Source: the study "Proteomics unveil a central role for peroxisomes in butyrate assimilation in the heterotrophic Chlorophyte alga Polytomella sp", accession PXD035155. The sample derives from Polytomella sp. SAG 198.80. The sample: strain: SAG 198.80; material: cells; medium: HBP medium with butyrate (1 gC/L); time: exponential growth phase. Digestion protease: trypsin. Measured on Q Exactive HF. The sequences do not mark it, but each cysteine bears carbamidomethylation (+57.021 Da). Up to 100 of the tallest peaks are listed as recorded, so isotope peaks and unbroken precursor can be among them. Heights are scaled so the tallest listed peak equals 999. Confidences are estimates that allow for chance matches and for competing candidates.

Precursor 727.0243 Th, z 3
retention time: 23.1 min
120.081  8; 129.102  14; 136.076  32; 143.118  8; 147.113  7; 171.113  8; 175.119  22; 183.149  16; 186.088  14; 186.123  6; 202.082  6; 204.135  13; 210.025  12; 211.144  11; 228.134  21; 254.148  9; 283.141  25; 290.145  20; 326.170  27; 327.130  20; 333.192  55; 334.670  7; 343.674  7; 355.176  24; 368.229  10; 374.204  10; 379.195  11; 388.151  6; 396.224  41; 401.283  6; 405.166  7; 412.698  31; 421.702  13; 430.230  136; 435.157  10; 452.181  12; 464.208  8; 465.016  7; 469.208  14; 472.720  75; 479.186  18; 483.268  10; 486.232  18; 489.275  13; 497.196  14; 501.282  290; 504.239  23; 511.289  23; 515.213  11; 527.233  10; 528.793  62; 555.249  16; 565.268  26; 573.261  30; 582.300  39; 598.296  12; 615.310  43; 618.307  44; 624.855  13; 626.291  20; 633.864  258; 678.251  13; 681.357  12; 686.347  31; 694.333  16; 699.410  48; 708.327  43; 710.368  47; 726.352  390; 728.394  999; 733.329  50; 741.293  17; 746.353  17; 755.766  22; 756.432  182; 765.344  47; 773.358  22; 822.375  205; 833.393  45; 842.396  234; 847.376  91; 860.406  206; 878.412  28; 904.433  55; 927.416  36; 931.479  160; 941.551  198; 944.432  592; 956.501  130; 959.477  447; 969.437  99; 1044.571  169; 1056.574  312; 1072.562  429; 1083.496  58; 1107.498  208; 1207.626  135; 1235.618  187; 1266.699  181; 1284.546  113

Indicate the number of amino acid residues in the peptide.
The peptide has 20 residues.

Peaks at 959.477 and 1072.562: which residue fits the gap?
Difference 113.085, in line with leucine or isoleucine (L/I) (residue mass 113.084).

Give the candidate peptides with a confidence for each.
1) ERAESISSVLYPNDSTPEGK (confidence 99%)

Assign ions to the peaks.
[(129.102, "y1-H2O"), (136.076, "imm. Y"), (147.113, "y1"), (186.123, "y2-H2O"), (204.135, "y2"), (327.130, "internal PND"), (334.670, "b6-H2O 2+"), (343.674, "b6 2+"), (374.204, "internal LYP"), (421.702, "b8-H2O 2+"), (430.230, "y4"), (464.208, "y9-NH3 2+"), (469.208, "b4-NH3"), (472.720, "y9 2+"), (486.232, "b4"), (555.249, "b5-H2O"), (573.261, "b5"), (618.307, "y6"), (686.347, "b6"), (733.329, "y7"), (842.396, "b8-H2O"), (847.376, "y8"), (860.406, "b8"), (927.416, "y9-NH3"), (931.479, "a9"), (944.432, "y9"), (959.477, "b9"), (1044.571, "a10"), (1072.562, "b10"), (1107.498, "y10"), (1207.626, "a11"), (1235.618, "b11")]

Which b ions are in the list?
b4, b5, b6, b8, b9, b10 and b11.

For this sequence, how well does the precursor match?
Theory gives m/z 727.0220; the error is then +3.2 ppm.